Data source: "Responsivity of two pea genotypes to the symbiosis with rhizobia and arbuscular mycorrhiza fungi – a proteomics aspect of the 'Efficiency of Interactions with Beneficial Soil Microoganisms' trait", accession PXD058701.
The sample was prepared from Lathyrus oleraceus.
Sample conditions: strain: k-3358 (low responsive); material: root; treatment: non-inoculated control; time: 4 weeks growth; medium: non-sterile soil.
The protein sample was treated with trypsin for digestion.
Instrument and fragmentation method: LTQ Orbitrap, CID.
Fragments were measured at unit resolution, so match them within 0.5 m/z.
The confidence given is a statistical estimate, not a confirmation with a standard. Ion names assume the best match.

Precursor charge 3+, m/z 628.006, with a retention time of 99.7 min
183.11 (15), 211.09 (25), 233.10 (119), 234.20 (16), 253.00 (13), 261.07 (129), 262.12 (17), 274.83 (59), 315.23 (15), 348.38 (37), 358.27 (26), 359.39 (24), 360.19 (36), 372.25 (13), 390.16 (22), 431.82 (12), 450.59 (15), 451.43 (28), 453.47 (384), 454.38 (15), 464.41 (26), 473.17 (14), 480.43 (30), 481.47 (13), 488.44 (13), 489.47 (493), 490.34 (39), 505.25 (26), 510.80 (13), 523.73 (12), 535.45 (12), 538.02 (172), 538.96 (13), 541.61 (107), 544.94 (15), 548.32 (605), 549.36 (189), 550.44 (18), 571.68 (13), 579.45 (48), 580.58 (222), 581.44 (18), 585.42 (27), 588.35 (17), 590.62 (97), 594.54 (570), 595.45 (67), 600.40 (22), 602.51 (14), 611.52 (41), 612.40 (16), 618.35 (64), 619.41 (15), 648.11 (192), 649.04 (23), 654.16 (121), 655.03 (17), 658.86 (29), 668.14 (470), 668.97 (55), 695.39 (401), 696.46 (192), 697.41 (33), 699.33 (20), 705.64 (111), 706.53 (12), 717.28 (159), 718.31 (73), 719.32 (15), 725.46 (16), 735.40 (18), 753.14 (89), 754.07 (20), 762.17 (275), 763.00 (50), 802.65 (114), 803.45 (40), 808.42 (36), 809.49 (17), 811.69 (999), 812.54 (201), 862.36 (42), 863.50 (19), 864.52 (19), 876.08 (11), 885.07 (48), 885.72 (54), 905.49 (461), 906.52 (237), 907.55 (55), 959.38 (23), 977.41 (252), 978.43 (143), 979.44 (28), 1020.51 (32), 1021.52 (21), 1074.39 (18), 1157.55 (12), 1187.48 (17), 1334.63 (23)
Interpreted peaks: 233.10 a2 | 261.07 b2 | 274.83 y4²⁺ | 348.38 y5²⁺ | 360.19 b3 | 453.47 y7²⁺ | 489.47 b8²⁺ | 538.02 b9²⁺ | 541.61 y13³⁺ | 548.32 y4 | 549.36 y4 iso1 | 579.45 y9²⁺ | 585.42 b10-H2O²⁺ | 590.62 y14³⁺ | 594.54 b10²⁺ | 648.11 y10²⁺ | 658.86 b11-H2O²⁺ | 668.14 b11²⁺ | 695.39 y5 | 696.46 y5 iso1 | 705.64 y11²⁺ | 762.17 y12²⁺ | 808.42 y6 | 809.49 y6 iso1 | 811.69 y13²⁺ | 862.36 b7 | 863.50 b7 iso1 | 885.07 y14²⁺ | 905.49 y7 | 906.52 y7 iso1 | 977.41 b8 | 978.43 b8 iso1 | 1020.51 y8 | 1021.52 y8 iso1 | 1157.55 y9 | 1334.63 b11
Interpretation: LFVLDHHDPLFPYLR
Probability correct: 0.99
Also possible: none
Formula: C92H132N22O21
Intensity explained: 75%
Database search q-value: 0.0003
Observed mass: 1880.996 Da
Order taken from the database: P12-R15